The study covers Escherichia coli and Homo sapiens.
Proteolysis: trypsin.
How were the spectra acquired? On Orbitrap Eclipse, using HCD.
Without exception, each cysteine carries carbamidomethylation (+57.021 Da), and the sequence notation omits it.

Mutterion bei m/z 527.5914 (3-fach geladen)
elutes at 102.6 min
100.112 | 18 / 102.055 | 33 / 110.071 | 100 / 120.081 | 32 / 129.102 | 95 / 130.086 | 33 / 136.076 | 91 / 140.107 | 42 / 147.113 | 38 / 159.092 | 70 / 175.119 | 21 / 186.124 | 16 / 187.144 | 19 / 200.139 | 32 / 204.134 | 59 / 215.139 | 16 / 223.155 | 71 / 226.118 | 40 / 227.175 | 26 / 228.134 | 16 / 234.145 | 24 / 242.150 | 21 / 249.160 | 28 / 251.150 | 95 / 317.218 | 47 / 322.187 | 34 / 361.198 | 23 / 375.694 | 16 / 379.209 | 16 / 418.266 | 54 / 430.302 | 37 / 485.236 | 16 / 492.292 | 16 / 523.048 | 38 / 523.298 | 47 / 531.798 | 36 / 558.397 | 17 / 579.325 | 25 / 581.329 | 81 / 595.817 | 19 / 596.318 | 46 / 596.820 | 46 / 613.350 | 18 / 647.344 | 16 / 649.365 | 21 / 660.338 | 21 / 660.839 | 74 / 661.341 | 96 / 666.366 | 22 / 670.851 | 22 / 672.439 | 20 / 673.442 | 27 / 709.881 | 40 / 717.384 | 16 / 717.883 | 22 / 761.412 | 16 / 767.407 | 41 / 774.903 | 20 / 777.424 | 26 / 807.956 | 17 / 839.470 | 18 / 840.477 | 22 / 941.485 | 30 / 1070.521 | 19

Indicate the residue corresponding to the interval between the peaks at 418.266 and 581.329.
Difference 163.063, in line with tyrosine (Y) (residue mass 163.063).

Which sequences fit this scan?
{"NLQEAEEWYK[Propionyl]SK": "good"}

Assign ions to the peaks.
102.055 [immonium E] | 129.102 [y1-H2O] | 130.086 [y1-NH3] | 136.076 [immonium Y] | 147.113 [y1] | 159.092 [immonium W] | 200.139 [a2] | 228.134 [b2] | 234.145 [y2] | 375.694 [y5-NH3(2+)] | 418.266 [y3] | 485.236 [b4] | 581.329 [y4] | 767.407 [y5]